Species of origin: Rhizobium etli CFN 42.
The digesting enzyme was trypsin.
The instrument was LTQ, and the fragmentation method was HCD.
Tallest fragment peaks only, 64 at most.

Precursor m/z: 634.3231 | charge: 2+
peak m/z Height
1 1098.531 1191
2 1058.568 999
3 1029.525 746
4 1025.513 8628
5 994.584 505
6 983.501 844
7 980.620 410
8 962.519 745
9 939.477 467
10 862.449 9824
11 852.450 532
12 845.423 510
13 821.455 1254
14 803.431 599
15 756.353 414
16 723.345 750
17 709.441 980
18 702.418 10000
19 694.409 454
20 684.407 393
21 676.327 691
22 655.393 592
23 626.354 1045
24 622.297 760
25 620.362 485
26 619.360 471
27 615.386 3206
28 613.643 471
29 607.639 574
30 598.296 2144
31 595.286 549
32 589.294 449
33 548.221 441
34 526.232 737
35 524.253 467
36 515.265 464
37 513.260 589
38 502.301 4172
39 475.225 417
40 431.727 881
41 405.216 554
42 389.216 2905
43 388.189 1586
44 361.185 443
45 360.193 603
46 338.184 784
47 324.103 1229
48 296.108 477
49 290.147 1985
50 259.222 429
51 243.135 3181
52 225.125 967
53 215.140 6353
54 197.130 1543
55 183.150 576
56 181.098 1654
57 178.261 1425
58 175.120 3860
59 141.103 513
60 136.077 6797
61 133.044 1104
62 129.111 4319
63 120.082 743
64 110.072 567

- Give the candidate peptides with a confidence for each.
  ELYC(cam)SLLVDR
P(correct): 99%

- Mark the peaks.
  175.120	y1
290.147	y2
389.216	y3
502.301	y4
615.386	y5
702.418	y6
862.449	y7
431.727	y7²⁺
1025.513	y8
513.260	y8²⁺
243.135	b2
684.407	y6-H2O
845.423	y7-NH3
225.125	b2-H2O
388.189	b3-H2O
548.221	b4-H2O
215.140	a2
296.108	internal-YC(cam)-CO
324.103	internal-YC(cam)
133.044	imm C(cam)
136.077	imm Y

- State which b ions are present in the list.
  b2.

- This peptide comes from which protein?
  Succinate--CoA ligase [ADP-forming] subunit beta (sucC, Q2K3F0), residues 117 to 126.

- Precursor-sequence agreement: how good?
  The error is +3.0 ppm, given a calculated m/z of 634.3212.

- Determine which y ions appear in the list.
  y1, y2, y3, y4, y5, y6, y7 and y8.